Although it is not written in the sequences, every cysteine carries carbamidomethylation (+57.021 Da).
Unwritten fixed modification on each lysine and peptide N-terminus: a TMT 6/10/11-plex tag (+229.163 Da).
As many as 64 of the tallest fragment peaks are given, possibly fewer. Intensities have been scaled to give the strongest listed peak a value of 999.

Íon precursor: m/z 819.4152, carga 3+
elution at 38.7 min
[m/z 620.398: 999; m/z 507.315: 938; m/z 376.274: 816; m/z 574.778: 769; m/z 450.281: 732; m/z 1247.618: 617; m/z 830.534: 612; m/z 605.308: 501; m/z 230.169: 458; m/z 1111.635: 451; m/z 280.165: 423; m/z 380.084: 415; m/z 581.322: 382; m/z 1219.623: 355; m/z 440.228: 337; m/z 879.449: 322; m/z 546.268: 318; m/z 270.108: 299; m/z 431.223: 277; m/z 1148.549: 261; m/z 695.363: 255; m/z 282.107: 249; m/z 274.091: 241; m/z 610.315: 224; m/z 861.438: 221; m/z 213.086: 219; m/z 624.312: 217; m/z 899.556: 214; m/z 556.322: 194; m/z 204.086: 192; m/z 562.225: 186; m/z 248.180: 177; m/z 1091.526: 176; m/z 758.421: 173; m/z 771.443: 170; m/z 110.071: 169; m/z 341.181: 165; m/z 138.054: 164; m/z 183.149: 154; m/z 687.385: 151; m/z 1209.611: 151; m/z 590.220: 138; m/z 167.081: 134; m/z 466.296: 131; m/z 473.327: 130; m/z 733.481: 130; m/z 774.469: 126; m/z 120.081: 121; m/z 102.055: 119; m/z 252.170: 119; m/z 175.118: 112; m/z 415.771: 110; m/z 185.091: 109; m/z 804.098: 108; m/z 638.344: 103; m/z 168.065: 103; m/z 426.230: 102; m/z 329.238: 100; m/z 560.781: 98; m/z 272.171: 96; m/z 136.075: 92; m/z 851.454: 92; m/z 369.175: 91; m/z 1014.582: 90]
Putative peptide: VHDGGPSPDGVPDS[Phospho]PILMK - almost certain
Modified residues: phosphorylation on S14
Monoisotopic mass: 2455.2224 Da
Error: +0.6 ppm
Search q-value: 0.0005
Protein: Stromal interaction molecule 1a isoform X1 (stim1a, A0A8M2BKP3)
Residues: 696-714
Taxon: Danio rerio
Measured neutral mass: 2455.224 Da
Annotation: 376.274 is y1; 507.315 is y2; 620.398 is y3; 733.481 is y4; 830.534 is y5; 415.771 is y5^2+; 1209.611 is y8; 605.308 is y8^2+; 329.238 is b1; 466.296 is b2; 581.322 is b3; 638.344 is b4; 695.363 is b5; 879.449 is b7; 440.228 is b7^2+; 1091.526 is b9; 546.268 is b9^2+; 1148.549 is b10; 574.778 is b10^2+; 1247.618 is b11; 624.312 is b11^2+; 899.556 is y6-H3PO4; 450.281 is y6-H3PO4^2+; 1014.582 is y7-H3PO4; 1111.635 is y8-H3PO4; 556.322 is y8-H3PO4^2+; 861.438 is b7-H2O; 431.223 is b7-H2O^2+; 851.454 is a7; 1219.623 is a11; 167.081 is int PS-H2O; 185.091 is int PS; 213.086 is int PD; 270.108 is int PDG; 369.175 is int PDGV; 380.084 is int PDS[Phospho]; 590.220 is int PDS[Phospho]PI; 110.071 is imm(H); 230.169 is intact tag

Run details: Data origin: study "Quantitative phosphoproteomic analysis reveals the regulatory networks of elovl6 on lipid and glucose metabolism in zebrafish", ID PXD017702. Source species: Danio rerio. Conditions of this sample: material: liver; extract: IMAC phosphopeptide enrichment; tmt mix: wild type and elovl6 knockout livers. The digest was prepared with trypsin. Acquisition details: instrument Q Exactive Plus, fragmentation HCD.